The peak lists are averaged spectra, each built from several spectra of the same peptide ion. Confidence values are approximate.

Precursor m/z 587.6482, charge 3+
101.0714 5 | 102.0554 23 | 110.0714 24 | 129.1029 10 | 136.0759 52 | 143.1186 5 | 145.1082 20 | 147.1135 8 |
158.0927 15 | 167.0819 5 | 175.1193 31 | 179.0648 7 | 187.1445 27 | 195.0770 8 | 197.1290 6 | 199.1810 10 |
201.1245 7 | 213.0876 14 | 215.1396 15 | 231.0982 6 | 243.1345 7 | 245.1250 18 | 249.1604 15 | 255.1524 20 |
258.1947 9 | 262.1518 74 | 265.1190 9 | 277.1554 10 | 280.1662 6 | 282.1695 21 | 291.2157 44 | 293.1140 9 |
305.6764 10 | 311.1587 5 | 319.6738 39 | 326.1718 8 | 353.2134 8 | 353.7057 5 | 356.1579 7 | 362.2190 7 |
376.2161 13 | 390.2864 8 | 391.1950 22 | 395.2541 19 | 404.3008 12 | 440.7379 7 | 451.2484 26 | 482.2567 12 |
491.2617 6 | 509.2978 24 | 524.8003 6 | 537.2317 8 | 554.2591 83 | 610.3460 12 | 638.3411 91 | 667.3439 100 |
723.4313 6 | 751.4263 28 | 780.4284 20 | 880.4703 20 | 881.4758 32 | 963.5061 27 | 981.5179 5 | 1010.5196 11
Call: (+144.10)-HLNELETIIYESR
ID confidence: 99%
Other possibilities: none found
Chemical formula: C75[13C]3H125N20[15N]O25; Calculated monoisotopic mass: 1759.9226 Da; Backbone bonds with an ion: 12 of 12; Residues the ladder does not order: none
Peak annotations: imm E 102.0554; imm H 110.0714; imm Y 136.0759; tag ion 145.1082; y1-NH3 158.0927; y1 175.1193; int. TI-CO 187.1445; int. TI-H2O 197.1290; int. ET-H2O 213.0876; int. TI 215.1396; int. ET 231.0982; int. EL 243.1345; y2-NH3 245.1250; int. IY-CO 249.1604; b3²⁺ 255.1524; y2 262.1518; int. YE-CO 265.1190; int. IY 277.1554; b1 282.1695; int. YE 293.1140; b4-NH3²⁺ 311.1587; b4²⁺ 319.6738; b5²⁺ 376.2161; y3 391.1950; b2 395.2541; b6²⁺ 440.7379; b7-H2O²⁺ 482.2567; b7²⁺ 491.2617; b3 509.2978; y4-NH3 537.2317; y4 554.2591; a4 610.3460; b4 638.3411; y5 667.3439; a5 723.4313; b5 751.4263; y6 780.4284; b6 880.4703; y7 881.4758; b7-H2O 963.5061; b7 981.5179; y8 1010.5196

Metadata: Sample source (organism): Plasmodium falciparum. Peptide fragmentation: HCD.